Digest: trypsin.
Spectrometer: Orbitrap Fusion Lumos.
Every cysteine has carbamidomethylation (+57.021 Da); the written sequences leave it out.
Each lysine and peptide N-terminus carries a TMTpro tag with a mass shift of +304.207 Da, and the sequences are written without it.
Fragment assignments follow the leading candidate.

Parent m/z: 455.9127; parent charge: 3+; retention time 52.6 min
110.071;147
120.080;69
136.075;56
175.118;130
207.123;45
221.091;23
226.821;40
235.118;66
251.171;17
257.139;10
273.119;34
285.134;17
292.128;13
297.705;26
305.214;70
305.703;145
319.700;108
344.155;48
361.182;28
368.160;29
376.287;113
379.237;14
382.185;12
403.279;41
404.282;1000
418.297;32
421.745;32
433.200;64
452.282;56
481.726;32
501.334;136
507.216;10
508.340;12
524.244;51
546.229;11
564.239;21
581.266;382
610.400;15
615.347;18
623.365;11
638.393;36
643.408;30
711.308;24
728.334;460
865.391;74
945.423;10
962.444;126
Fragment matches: 175.118 y1 +R, 361.182 y3 +AD, 524.244 y4 +Y, 581.266 y5 +G, 728.334 y6 +F, 865.391 y7 +H, 433.200 y7 2+, 962.444 y8 +P, 481.726 y8 2+, 404.282 b1 +V, 501.334 b2 +P, 638.393 b3 +H, 319.700 b3 2+, 421.745 b5 2+ +FG, 273.119 y2-NH3, 344.155 y3-NH3, 507.216 y4-NH3, 564.239 y5-NH3, 711.308 y6-NH3, 945.423 y8-NH3, 376.287 a1, 610.400 a3, 207.123 int. PH-CO, 221.091 int. GY, 235.118 int. PH, 257.139 int. HF-CO, 285.134 int. HF, 292.128 int. GYA, 368.160 int. FGY, 382.185 int. PHF, 110.071 immonium H, 120.080 immonium F, 136.075 immonium Y, 305.214 intact tag
Peptide: VPHFGYADR
Certainty: very strong, 99%
PTMs: only the fixed ones; Theoretical neutral mass: 1364.7162 Da; Mass error: +0.1 ppm